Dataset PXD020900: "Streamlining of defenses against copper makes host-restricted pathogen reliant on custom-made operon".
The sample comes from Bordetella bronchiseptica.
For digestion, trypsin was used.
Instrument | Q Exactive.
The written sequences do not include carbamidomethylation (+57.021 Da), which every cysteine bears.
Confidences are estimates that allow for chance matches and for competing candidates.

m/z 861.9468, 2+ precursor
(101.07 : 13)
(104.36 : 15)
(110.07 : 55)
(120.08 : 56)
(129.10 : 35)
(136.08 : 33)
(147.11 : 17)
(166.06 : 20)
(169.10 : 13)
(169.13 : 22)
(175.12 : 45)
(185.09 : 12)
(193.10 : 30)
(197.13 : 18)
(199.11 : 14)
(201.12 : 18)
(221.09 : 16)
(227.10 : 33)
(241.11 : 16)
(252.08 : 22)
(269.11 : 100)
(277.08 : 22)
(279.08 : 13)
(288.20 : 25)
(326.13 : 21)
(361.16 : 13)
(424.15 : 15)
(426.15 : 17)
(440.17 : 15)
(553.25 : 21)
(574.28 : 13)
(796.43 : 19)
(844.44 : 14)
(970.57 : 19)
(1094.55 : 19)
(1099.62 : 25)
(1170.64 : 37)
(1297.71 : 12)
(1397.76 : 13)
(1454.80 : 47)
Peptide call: MHGNLAENAALLAELR (strong, 90%)
PTMs: none | Chemical formula: C73H123N23O23S | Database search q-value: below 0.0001 | Protein match: Triosephosphate isomerase (tpiA, Q7WCQ5) | Protein positions: 17-32 | Neutral mass: 1721.879 Da
Assigned peaks: 175.12 y1, 288.20 y2, 970.57 y9, 1099.62 y10, 1170.64 y11, 1397.76 y13, 1454.80 y14, 796.43 y15++, 269.11 b2, 326.13 b3, 440.17 b4, 553.25 b5, 241.11 a2, 110.07 H immonium